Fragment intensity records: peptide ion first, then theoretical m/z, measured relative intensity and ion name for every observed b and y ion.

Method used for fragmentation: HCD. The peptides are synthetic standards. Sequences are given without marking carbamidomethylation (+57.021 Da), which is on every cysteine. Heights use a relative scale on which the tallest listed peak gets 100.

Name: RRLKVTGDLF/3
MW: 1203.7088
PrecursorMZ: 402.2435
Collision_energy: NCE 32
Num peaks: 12
157.108 1 b(2)++
166.086 24 y(1)
277.698 1 b(4)++
279.170 1 y(2)
327.232 1 b(5)++
377.756 1 b(6)++
406.267 3 b(7)++
426.294 1 b(3)
446.761 1 y(8)++
463.780 100 b(8)++
520.322 12 b(9)++
926.553 1 b(8)

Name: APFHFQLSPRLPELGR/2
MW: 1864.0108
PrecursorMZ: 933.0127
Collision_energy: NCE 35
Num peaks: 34
169.097 25 b(2)
175.119 77 y(1)
232.140 17 y(2)
316.166 8 b(3)
345.224 100 y(3)
453.224 67 b(4)
469.283 2 y(8)++
474.267 5 y(4)
512.799 2 y(9)++
569.341 4 y(10)++
571.320 56 y(5)
600.293 38 b(5)
633.370 8 y(11)++
684.404 27 y(6)
706.904 21 y(12)++
728.352 36 b(6)
760.904 8 b(13)++
775.434 69 y(13)++
817.446 10 b(14)++
841.436 27 b(7)
845.957 7 b(15)++
848.968 23 y(14)++
897.494 42 y(15)++
928.468 18 b(8)
937.558 17 y(8)
1024.590 13 y(9)
1137.674 9 y(10)
1181.621 12 b(10)
1265.732 9 y(11)
1294.705 8 b(11)
1412.801 10 y(12)
1520.801 28 b(13)
1549.860 4 y(13)
1690.906 10 b(15)

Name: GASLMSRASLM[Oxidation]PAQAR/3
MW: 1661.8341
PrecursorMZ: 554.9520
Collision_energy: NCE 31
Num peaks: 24
129.066 11 b(2)
175.119 14 y(1)
216.098 18 b(3)
246.156 2 y(2)
271.656 12 y(5)++
329.182 5 b(4)
345.174 4 y(6)++
374.215 4 y(3)
431.216 2 b(9)++
445.252 5 y(4)
487.758 2 b(10)++
542.305 100 y(5)
558.801 3 y(10)++
602.317 36 y(11)++
667.837 82 y(12)++
689.340 9 y(6)
703.356 4 b(7)
724.379 20 y(13)++
767.895 25 y(14)++
774.393 3 b(8)
861.425 6 b(9)
889.456 2 y(8)
974.509 6 b(10)
1121.544 2 b(11)

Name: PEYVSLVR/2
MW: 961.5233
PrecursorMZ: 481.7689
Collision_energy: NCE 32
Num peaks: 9
175.119 16 y(1)
227.103 54 b(2)
274.187 3 y(2)
387.271 4 y(3)
390.166 19 b(3)
474.303 35 y(4)
573.372 34 y(5)
736.435 100 y(6)
865.478 65 y(7)

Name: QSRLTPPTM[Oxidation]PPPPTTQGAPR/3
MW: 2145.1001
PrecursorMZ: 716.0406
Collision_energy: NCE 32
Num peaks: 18
175.119 14 y(1)
272.172 4 y(2)
342.195 10 b(6)++
390.722 5 b(7)++
414.222 9 y(8)++
462.749 57 y(9)++
511.275 48 y(10)++
514.763 17 b(9)++
559.801 100 y(11)++
563.290 6 b(10)++
586.331 27 b(5)
780.896 8 y(15)++
827.437 20 y(8)
881.484 13 b(8)
924.490 46 y(9)
1021.543 41 y(10)
1028.519 50 b(9)
1118.595 71 y(11)

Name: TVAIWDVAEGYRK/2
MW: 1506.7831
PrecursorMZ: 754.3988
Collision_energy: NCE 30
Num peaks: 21
147.113 8 y(1)
201.123 51 b(2)
272.160 100 b(3)
303.214 3 y(2)
385.245 15 b(4)
523.299 18 y(4)
562.280 18 y(9)++
571.324 3 b(5)
618.822 11 y(10)++
652.341 13 y(5)
654.341 31 y(11)++
681.346 7 b(12)++
686.351 4 b(6)
703.875 3 y(12)++
723.378 31 y(6)
785.419 2 b(7)
822.447 28 y(7)
937.474 48 y(8)
1123.553 90 y(9)
1236.637 17 y(10)
1307.674 28 y(11)

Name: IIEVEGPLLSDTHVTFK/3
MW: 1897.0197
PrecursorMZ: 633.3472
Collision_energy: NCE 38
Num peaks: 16
147.113 47 y(1)
227.175 82 b(2)
294.181 34 y(2)
356.218 34 b(3)
395.229 39 y(3)
494.297 20 y(4)
524.277 7 y(9)++
629.346 17 y(11)++
631.356 26 y(5)
657.856 17 y(12)++
732.404 30 y(6)
847.431 19 y(7)
934.463 100 y(8)
1047.547 68 y(9)
1160.631 15 y(10)
1257.684 10 y(11)

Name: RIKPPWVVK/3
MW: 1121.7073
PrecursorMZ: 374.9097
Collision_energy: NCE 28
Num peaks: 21
147.113 44 y(1)
199.647 2 b(3)++
246.181 22 y(2)
248.174 75 b(4)++
270.192 20 b(2)
296.700 19 b(5)++
314.694 8 y(5)++
345.250 20 y(3)
363.221 38 y(6)++
389.740 38 b(6)++
398.287 100 b(3)
439.274 77 b(7)++
488.808 24 b(8)++
495.340 14 b(4)
531.329 25 y(4)
592.393 1 b(5)
628.382 61 y(5)
725.434 18 y(6)
778.472 3 b(6)
853.529 1 y(7)
877.541 10 b(7)